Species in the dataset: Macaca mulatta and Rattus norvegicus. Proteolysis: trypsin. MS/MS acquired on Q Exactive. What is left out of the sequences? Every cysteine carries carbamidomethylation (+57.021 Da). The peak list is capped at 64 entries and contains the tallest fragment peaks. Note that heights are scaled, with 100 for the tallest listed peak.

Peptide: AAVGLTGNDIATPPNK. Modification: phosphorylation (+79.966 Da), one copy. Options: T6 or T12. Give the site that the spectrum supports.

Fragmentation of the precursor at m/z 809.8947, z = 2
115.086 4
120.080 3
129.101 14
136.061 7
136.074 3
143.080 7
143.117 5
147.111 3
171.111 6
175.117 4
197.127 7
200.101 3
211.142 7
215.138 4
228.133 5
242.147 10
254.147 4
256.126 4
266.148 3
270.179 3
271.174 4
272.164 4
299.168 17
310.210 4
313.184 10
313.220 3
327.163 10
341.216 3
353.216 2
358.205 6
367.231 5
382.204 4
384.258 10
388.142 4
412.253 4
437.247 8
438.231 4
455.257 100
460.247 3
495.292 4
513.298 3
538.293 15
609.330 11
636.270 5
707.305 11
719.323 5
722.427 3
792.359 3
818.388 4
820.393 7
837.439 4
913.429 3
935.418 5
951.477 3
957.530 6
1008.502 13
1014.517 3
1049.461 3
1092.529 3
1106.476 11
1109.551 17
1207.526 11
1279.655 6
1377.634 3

Supporting ion data: y6+ at 707.305, y7+ at 820.393 and y10+ at 1106.476. Fit: T12, not T6. The modification is placed on T12, which gives AAVGLTGNDIAT[+79.9663]PPNK.

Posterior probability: 0.99
Ions assigned:
| m/z | ion |
|---|---|
| 115.086 | a2+ |
| 129.101 | y1-H2O+ |
| 143.080 | b2+ |
| 143.117 | int. AV-CO |
| 147.111 | y1+ |
| 171.111 | int. AV |
| 197.127 | int. LT-H2O |
| 215.138 | int. LT |
| 228.133 | int. AVG |
| 242.147 | b3+ |
| 270.179 | int. VGL |
| 271.174 | a4+ |
| 299.168 | b4+ |
| 341.216 | int. AVGL |
| 358.205 | y3+ |
| 384.258 | a5+ |
| 388.142 | int. TGND |
| 412.253 | b5+ |
| 437.247 | y4-H2O+ |
| 438.231 | y4-NH3+ |
| 455.257 | y4+ |
| 495.292 | b6-H2O+ |
| 513.298 | b6+ |
| 538.293 | y5-H3PO4+ |
| 609.330 | y6-H3PO4+ |
| 636.270 | y5+ |
| 707.305 | y6+ |
| 820.393 | y7+ |
| 837.439 | y8-H3PO4+ |
| 935.418 | y8+ |
| 951.477 | y9-H3PO4+ |
| 1008.502 | y10-H3PO4+ |
| 1049.461 | y9+ |
| 1106.476 | y10+ |
| 1109.551 | y11-H3PO4+ |
| 1207.526 | y11+ |
| 1279.655 | y13-H3PO4+ |
| 1377.634 | y13+ |